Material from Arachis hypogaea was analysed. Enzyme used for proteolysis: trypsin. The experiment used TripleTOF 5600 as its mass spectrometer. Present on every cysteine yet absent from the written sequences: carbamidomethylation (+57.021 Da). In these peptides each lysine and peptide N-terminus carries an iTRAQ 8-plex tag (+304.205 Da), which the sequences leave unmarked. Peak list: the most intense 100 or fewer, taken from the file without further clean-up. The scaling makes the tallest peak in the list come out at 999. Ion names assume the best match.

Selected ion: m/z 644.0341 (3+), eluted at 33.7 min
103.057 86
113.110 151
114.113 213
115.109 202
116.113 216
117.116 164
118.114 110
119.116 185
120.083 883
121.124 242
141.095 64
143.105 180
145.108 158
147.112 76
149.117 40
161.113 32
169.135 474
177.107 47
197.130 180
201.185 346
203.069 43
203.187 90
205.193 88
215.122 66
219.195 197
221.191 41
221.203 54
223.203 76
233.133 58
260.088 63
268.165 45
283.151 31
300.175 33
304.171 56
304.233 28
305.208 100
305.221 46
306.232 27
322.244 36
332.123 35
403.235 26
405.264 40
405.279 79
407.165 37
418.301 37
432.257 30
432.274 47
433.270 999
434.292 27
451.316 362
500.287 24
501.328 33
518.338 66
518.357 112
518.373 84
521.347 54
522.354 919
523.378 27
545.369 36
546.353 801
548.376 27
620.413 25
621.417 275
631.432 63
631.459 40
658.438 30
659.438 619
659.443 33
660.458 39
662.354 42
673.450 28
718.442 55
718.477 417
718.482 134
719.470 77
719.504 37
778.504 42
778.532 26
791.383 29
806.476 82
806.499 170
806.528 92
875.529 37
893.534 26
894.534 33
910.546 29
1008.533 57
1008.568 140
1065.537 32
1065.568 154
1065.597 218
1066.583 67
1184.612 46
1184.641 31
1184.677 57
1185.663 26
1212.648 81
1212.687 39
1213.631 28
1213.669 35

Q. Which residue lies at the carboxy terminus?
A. Lysine (K).

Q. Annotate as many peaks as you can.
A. {"451.316": "y1 +K", "522.354": "y2 +A", "621.417": "y3 +V", "718.477": "y4 +P", "433.270": "b1 +Q", "546.353": "b2 +L", "659.438": "b3 +L", "806.499": "b4 +F", "893.534": "b5 +S", "1008.568": "b6 +D", "1065.597": "b7 +G", "1212.648": "b8 +F", "434.292": "y1-NH3", "875.529": "b5-H2O", "405.279": "a1", "518.357": "a2", "631.432": "a3", "778.504": "a4", "197.130": "int(PV)", "260.088": "int(SDG)", "268.165": "int(PVA)", "113.110": "reporter", "114.113": "reporter", "115.109": "reporter", "116.113": "reporter", "117.116": "reporter", "118.114": "reporter", "119.116": "reporter"}

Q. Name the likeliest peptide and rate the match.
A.
1) QLLFSDGFPVAK, probability 99%

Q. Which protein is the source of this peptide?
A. Aminotransferase class I/classII large domain-containing protein (Ahy_A02g005786, A0A445E7W0), residues 511 to 522 (shared; other genes: 1).

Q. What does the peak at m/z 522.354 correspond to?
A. Assignment for m/z 522.354: y2, i.e. the last 2 residues (AK), charge 1+.

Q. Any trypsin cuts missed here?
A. Missed cleavages: none.

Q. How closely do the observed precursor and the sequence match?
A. We calculate m/z 644.0468, so the error is -19.7 ppm.